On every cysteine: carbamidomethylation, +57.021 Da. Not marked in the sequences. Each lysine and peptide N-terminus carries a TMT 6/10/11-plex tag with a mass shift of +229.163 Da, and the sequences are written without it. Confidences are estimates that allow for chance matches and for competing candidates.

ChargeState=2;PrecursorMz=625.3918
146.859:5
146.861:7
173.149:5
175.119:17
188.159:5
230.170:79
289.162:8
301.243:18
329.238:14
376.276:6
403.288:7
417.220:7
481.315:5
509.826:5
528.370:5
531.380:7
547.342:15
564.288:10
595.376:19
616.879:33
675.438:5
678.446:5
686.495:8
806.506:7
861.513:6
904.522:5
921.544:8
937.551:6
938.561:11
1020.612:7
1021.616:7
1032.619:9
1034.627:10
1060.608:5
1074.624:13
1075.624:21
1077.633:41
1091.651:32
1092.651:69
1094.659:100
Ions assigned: {"y1": 175.119, "y3": 289.162, "y4": 417.220, "y5": 564.288, "y6": 921.544, "b1": 329.238, "b2": 686.495, "b4++": 481.315, "b5++": 509.826, "y6-NH3": 904.522, "a1": 301.243, "precursor-NH3++": 616.879, "cleaved tag": 230.170}
Rank 1: VKFQGGR (confident, 99%)
Mods: only the fixed ones
Molecular formula: C51[13C]8H98N14[15N]2O13
Precursor error: -1.4 ppm
Explained intensity: 33%
Bonds covered: 6 of 6
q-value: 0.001
Order not shown by the fragments: none

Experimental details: Organisms in this study: Homo sapiens and Bos taurus. Conditions of this sample: strain: MM.1S; material: cells. The peptides result from digestion with trypsin. Instrument and fragmentation method: Orbitrap Fusion Lumos, HCD.